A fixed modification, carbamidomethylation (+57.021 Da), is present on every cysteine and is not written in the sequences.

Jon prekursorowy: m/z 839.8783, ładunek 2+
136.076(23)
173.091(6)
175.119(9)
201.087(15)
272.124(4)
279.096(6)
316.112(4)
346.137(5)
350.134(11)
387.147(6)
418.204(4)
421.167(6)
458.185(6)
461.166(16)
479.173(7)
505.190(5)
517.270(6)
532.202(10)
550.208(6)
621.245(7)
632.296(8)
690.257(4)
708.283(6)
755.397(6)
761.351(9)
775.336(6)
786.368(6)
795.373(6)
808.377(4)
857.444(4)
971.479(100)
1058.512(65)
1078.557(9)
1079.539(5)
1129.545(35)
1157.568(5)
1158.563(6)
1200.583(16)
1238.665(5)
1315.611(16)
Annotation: y1 (175.119) | y3 (418.204) | y4 (517.270) | y5 (632.296) | y6 (761.351) | y8 (971.479) | y9 (1058.512) | y10 (1129.545) | y11 (1200.583) | y12 (1315.611) | b2 (201.087) | b4 (479.173) | b5 (550.208) | b6 (621.245) | b7 (708.283) | b3-18 (346.137) | b4-18 (461.166) | b5-18 (532.202) | a2 (173.091) | internal YD (279.096) | internal AYD (350.134) | internal AYDA (421.167) | internal EDVN (458.185) | imm Y (136.076)
ID: EAYDAASPIEDVNER - 0.99
Theoretical neutral mass: 1677.7482 Da | Precursor mass error: -3.7 ppm | Intensity explained: 82% | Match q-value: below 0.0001

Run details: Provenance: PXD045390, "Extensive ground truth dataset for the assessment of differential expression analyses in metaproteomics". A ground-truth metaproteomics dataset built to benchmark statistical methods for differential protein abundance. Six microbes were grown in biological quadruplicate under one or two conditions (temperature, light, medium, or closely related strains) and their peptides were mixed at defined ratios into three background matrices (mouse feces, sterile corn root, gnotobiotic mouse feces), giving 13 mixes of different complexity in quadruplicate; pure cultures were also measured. The protease here was trypsin. Spectra from Orbitrap Exploris 480, fragmentation method HCD.